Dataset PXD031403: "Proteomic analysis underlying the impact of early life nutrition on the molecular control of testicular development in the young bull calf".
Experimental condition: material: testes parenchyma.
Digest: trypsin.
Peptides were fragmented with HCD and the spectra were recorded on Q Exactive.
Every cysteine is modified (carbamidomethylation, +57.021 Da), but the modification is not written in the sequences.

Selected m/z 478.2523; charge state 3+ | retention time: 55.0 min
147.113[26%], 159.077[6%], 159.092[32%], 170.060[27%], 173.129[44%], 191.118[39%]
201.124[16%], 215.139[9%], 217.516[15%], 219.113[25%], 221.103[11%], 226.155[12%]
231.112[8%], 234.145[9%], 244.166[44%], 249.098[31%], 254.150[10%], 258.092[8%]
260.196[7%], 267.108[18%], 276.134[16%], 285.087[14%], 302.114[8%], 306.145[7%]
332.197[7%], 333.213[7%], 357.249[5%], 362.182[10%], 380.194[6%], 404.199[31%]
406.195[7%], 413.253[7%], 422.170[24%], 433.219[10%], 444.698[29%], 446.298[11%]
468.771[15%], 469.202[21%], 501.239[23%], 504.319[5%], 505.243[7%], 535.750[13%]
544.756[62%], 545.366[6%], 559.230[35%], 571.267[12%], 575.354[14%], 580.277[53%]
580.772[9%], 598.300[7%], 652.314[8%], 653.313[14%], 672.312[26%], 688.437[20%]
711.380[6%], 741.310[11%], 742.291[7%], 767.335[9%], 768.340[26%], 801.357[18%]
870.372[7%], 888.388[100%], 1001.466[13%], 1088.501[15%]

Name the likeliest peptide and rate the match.
ERPGADDFVLVSK
P(correct): 99%

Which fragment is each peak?
888.39 is b8; 444.70 is b8^2; 147.11 is y1; 741.31 is b7; 446.30 is y4; 215.14 is y4-17^2; 234.15 is y2; 870.37 is b8-18; 333.21 is y3; 545.37 is y5
Probable co-eluting peptide: EHLAFLPK [z=2] - 244.17 is y2; 267.11 is b2; 357.25 is y3; 380.19 is b3; 504.32 is y4; 575.35 is y5; 598.30 is b5; 688.44 is y6; 711.38 is b6